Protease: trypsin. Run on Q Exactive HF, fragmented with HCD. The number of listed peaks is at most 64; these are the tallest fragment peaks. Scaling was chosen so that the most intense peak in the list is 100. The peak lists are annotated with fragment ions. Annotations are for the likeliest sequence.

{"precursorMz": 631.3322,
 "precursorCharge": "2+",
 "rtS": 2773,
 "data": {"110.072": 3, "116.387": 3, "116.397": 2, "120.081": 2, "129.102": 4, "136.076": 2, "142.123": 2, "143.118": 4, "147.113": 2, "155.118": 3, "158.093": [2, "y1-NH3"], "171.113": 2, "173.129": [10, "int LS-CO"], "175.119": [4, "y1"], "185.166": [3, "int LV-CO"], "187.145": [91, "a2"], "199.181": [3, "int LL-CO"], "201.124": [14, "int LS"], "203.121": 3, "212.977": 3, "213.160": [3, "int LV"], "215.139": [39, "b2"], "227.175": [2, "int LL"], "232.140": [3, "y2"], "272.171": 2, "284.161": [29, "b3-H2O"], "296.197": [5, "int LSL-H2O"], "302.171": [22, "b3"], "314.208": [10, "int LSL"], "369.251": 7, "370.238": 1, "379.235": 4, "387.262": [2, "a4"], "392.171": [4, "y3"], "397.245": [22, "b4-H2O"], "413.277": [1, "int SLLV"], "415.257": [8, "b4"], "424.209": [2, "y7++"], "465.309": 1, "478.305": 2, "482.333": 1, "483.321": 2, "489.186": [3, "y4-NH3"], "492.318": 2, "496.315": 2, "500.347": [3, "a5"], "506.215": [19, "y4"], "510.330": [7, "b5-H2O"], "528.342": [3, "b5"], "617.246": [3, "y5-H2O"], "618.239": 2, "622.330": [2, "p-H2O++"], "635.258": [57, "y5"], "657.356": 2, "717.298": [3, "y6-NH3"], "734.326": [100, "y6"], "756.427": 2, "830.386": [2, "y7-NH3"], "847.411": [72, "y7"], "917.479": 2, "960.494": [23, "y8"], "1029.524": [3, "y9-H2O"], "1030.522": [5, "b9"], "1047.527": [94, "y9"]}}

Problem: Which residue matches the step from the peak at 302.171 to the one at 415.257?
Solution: The observed gap, 113.086, agrees with the residue mass of leucine or isoleucine (L/I), 113.084.

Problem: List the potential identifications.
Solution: TLSLLVENC[Carbamidomethyl]GR
Confidence: 99%
Runners-up: none

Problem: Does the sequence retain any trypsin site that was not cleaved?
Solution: None were missed.

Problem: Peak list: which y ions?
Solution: y1, y2, y3, y4, y5, y6, y7, y8 and y9.